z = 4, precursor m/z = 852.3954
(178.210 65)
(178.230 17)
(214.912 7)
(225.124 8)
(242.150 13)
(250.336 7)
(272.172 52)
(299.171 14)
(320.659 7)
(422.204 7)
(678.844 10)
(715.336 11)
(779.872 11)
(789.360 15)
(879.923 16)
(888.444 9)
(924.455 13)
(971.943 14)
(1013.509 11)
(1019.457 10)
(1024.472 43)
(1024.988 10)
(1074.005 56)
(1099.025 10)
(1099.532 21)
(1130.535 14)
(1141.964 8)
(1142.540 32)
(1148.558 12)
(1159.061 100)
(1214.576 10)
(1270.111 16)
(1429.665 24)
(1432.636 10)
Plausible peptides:
1. AYHEQLTVAEITNAC(+57.02)FEPANQMVK(+114.04)C(+57.02)DPR - high
Modifications: carbamidomethylation on C15, a diglycine remnant of ubiquitin on K24 and carbamidomethylation on C25; Molecular formula: C144H224N42O48S3; Error: -0.5 ppm; Bond coverage: 11 of 27; From protein: Tubulin alpha-1C chain (TUBA1C, Q9BQE3); Order not fixed by the main ion series: A1-T7, V8-A9, I11-T12, N13-F16, P18-N20, K24-D26, P27-R28
Ions assigned: 272.172 = y(2) | 422.204 = b(7)^2 | 678.844 = b(12)^2 | 715.336 = y(11)^2 | 779.872 = y(12)^2 | 789.360 = y(5) | 888.444 = y(6) | 924.455 = b(8)-H2O | 1013.509 = b(9) | 1019.457 = y(7) | 1130.535 = b(20)^2 | 1142.540 = b(10) | 1429.665 = y(11)

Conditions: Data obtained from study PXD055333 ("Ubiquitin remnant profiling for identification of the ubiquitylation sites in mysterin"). In terms of species, the sample is from Homo sapiens. Recorded for this sample: strain: HEK293T; material: cells; genotype: mysterin RING finger mutant (H4014N) overexpression; extract: K-ε-GG ubiquitin remnant peptide enrichment. Enzyme: trypsin. Instrument = Orbitrap Fusion Lumos; fragmentation = HCD.